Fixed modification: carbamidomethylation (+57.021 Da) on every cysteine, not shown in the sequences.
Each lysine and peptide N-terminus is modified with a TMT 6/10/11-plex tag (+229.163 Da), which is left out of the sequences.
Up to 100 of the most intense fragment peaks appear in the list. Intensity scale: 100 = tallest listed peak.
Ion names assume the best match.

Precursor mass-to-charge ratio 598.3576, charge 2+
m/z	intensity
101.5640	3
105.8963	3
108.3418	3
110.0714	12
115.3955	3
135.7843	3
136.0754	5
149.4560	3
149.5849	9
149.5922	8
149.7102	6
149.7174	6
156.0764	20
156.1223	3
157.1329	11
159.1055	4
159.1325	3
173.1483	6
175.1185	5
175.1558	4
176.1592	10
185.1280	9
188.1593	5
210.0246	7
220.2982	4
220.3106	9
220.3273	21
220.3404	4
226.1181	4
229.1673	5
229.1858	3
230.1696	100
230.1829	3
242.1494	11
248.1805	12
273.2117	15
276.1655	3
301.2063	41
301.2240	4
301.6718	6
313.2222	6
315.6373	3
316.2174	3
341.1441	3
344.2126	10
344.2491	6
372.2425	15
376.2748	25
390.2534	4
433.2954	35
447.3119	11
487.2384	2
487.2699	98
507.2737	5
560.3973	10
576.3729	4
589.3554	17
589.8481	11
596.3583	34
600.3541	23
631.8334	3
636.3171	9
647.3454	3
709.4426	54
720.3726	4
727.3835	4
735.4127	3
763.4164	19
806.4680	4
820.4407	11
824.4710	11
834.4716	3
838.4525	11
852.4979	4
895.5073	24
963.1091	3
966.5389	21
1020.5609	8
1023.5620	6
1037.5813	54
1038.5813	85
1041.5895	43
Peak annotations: 376.2748 is y1 +K, 433.2954 is y2 +G, 596.3583 is y3 +Y, 709.4426 is y4 +L, 824.4710 is y5 +D, 895.5073 is y6 +A, 301.2063 is b1 +A, 372.2425 is b2 +A, 487.2699 is b3 +D, 600.3541 is b4 +L, 763.4164 is b5 +Y, 820.4407 is b6 +G, 273.2117 is a1, 344.2491 is a2, 589.3554 is prec-H2O 2+, 589.8481 is prec-NH3 2+, 136.0754 is immonium Y, 230.1696 is intact tag
Leading candidate: AADLYGK (very high, 99%)
PTMs: only the fixed ones
Chemical formula: C49[13C]8H92N10[15N]2O15
Theoretical neutral mass: 1194.7014 Da
Error: -0.6 ppm
Matched intensity: 49%
Cleavages seen: 6 of 6
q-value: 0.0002

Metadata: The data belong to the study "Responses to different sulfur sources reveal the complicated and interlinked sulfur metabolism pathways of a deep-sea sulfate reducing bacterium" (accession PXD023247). Sampled organism(s): Oceanidesulfovibrio marinus. Conditions of this sample: run type: fraction series; strain: CS1; material: cells. Cleavage enzyme: trypsin. MS/MS on Q Exactive Plus, fragmentation by HCD.